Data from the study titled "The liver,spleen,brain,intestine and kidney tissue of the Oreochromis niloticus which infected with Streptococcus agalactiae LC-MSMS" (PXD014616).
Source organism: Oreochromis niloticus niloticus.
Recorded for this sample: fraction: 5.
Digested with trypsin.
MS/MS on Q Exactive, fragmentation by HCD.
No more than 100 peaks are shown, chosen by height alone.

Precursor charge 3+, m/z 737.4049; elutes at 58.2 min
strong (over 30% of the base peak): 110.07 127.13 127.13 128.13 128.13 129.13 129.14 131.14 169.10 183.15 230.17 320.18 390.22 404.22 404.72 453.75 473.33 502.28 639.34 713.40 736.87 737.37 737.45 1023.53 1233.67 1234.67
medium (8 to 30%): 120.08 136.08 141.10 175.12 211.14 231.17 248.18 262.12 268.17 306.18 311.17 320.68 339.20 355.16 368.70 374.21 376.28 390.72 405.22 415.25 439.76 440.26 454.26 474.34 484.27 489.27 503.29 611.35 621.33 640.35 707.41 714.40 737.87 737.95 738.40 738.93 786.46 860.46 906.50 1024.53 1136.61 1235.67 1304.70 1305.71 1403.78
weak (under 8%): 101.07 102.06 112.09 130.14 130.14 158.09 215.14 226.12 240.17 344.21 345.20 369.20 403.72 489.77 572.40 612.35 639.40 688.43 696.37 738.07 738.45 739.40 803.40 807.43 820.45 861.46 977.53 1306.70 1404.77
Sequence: (tmt)-NASHPAVAPIYFPQELAR (secure)
Calculated mass: 2209.1847 Da | Error: +3.7 ppm | Matched intensity: 77% | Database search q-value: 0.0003 | Species: Oreochromis niloticus | Precursor neutral mass: 2209.193 Da
Peak annotations: 101.07 = imm. Q; 102.06 = imm. E; 110.07 = imm. H; 112.09 = imm. R-NH3; 120.08 = imm. F; 127.13 = tag reporter; 127.13 = tag reporter; 128.13 = tag reporter; 128.13 = tag reporter; 129.13 = tag reporter; 129.14 = tag reporter; 130.14 = tag reporter; 130.14 = tag reporter; 131.14 = tag reporter; 136.08 = imm. Y; 141.10 = internal-PA-CO; 158.09 = y1-NH3; 169.10 = internal-PA; 175.12 = y1; 183.15 = internal-PI-CO; 211.14 = internal-PI; 226.12 = internal-PQ; 230.17 = cleaved tag; 231.17 = cleaved tag+i; 268.17 = internal-PAV; 311.17 = b4-H2O^2; 320.18 = b4^2; 320.68 = b4^2+i; 339.20 = internal-PAVA; 344.21 = b1; 355.16 = internal-PQE; 368.70 = b5^2; 369.20 = b5^2+i; 374.21 = internal-PIY; 404.22 = b6^2; 404.72 = b6^2+i; 405.22 = internal-HPAV; 415.25 = b2; 453.75 = b7^2; 454.26 = b7^2+i; 484.27 = b3-H2O; 489.27 = b8^2; 489.77 = b8^2+i; 502.28 = b3; 503.29 = b3+i; 611.35 = a4; 612.35 = a4+i; 621.33 = b4-H2O; 639.34 = b4; 640.35 = b4+i; 696.37 = y6-NH3; 713.40 = y6; 714.40 = y6+i; 807.43 = b6; 860.46 = y7; 861.46 = y7+i; 906.50 = b7; 977.53 = b8; 1023.53 = y8; 1024.53 = y8+i; 1136.61 = y9; 1233.67 = y10; 1234.67 = y10+i; 1235.67 = y10+2i; 1304.70 = y11; 1305.71 = y11+i; 1403.78 = y12